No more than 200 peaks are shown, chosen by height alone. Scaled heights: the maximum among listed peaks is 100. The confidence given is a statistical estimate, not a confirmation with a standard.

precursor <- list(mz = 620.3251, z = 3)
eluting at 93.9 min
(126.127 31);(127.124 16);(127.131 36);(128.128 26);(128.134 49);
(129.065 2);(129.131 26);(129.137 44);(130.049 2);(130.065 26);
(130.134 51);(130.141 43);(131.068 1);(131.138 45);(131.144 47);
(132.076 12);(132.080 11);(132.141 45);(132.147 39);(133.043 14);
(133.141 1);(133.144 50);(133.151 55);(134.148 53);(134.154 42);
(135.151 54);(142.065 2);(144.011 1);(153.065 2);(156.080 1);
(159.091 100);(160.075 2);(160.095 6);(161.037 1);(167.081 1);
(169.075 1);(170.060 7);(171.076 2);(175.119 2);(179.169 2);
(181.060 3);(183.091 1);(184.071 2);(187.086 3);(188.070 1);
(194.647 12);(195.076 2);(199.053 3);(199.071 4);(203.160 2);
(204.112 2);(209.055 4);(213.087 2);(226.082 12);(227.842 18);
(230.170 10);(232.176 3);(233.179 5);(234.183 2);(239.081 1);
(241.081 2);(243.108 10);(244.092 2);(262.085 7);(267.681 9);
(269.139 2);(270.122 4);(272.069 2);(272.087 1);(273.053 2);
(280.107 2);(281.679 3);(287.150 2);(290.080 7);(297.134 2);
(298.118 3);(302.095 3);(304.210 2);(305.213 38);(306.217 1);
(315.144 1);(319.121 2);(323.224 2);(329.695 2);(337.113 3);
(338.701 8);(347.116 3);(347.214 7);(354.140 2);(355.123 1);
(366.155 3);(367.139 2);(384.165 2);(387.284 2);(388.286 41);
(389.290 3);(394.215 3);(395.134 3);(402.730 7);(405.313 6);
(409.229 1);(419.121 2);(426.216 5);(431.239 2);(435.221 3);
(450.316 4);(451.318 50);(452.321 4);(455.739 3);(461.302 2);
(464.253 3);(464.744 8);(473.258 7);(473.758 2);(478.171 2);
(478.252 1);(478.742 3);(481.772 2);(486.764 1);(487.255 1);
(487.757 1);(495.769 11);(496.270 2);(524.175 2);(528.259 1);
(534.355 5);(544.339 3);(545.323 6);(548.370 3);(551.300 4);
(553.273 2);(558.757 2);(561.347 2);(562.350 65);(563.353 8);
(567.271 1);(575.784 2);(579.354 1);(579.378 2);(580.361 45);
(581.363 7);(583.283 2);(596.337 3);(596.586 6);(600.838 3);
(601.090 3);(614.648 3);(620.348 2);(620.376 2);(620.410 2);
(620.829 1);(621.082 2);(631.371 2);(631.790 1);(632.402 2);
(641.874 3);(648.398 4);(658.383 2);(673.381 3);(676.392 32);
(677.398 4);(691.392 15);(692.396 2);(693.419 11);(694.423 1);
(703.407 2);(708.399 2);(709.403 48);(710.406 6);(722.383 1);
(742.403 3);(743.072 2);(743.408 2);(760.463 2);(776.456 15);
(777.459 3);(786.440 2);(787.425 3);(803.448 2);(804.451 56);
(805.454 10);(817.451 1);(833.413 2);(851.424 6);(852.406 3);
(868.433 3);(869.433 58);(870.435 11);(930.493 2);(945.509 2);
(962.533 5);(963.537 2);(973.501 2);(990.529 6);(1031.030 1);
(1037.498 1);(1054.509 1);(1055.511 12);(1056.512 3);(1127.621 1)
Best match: K[TMTpro]ENQWC[Carbamidomethyl]EEK[TMTpro] (probable)
Mods: a TMTpro tag on K1, carbamidomethylation on C6 and a TMTpro tag on K9
Calculated mass: 1857.9540 Da
Error: -0.3 ppm
Bond coverage: 7 of 8
Residues the ladder does not order: K1-E2
Fragment matches: 126.13 is reporter ion, 127.12 is reporter ion, 127.13 is reporter ion, 128.13 is reporter ion, 128.13 is reporter ion, 129.13 is reporter ion, 129.14 is reporter ion, 130.13 is reporter ion, 130.14 is reporter ion, 131.14 is reporter ion, 131.14 is reporter ion, 132.14 is reporter ion, 132.15 is reporter ion, 133.04 is C(cam) immonium, 133.14 is reporter ion, 133.14 is reporter ion, 133.15 is reporter ion, 134.15 is reporter ion, 134.15 is reporter ion, 135.15 is reporter ion, 159.09 is W immonium, 160.10 is W immonium M+1, 226.08 is EN-H2O internal, 243.11 is NQ internal, 244.09 is EN internal, 262.09 is C[Carbamidomethyl]E-CO internal, 272.07 is C[Carbamidomethyl]E-H2O internal, 281.68 is b2++, 287.15 is QW-CO internal, 290.08 is C[Carbamidomethyl]E internal, 305.21 is tag ion, 306.22 is tag ion M+1, 315.14 is QW internal, 319.12 is WC[Carbamidomethyl]-CO internal, 329.70 is b3-H2O++, 338.70 is b3++, 347.12 is WC[Carbamidomethyl] internal, 394.22 is b4-NH3++, 402.73 is b4++, 405.31 is a1, 419.12 is C[Carbamidomethyl]EE internal, 426.22 is y4-H2O++, 435.22 is y4++, 451.32 is y1, 452.32 is y1 M+1, 486.76 is b5-H2O++, 487.26 is b5-NH3++, 487.76 is b5-NH3++ M+1, 495.77 is b5++, 496.27 is b5++ M+1, 528.26 is y5++, 534.36 is a2, 544.34 is b2-H2O, 545.32 is b2-NH3, 562.35 is b2, 563.35 is b2 M+1, 567.27 is b6-NH3++, 575.78 is b6++, 580.36 is y2, 581.36 is y2 M+1, 583.28 is y6-H2O++, 614.65 is prec-NH3+++, 631.79 is b7-NH3++, 648.40 is a3, 658.38 is b3-H2O, 676.39 is b3, 677.40 is b3 M+1, 691.39 is y3-H2O, 692.40 is y3-H2O M+1, 709.40 is y3, 710.41 is y3 M+1, 776.46 is a4, 777.46 is a4 M+1, 786.44 is b4-H2O, 787.43 is b4-NH3, 804.45 is b4, 805.45 is b4 M+1, 851.42 is y4-H2O, 852.41 is y4-NH3, 869.43 is y4, 870.44 is y4 M+1, 962.53 is a5, 963.54 is a5 M+1, 973.50 is b5-NH3, 990.53 is b5, 1037.50 is y5-H2O, 1055.51 is y5, 1056.51 is y5 M+1

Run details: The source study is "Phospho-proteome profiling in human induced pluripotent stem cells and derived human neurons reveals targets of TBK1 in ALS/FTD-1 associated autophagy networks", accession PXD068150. The sample was obtained from Homo sapiens. Recorded for this sample: method: TMTpro 18-plex, Orbitrap HCD MS2. The digesting enzyme was trypsin. The data were collected using HCD fragmentation.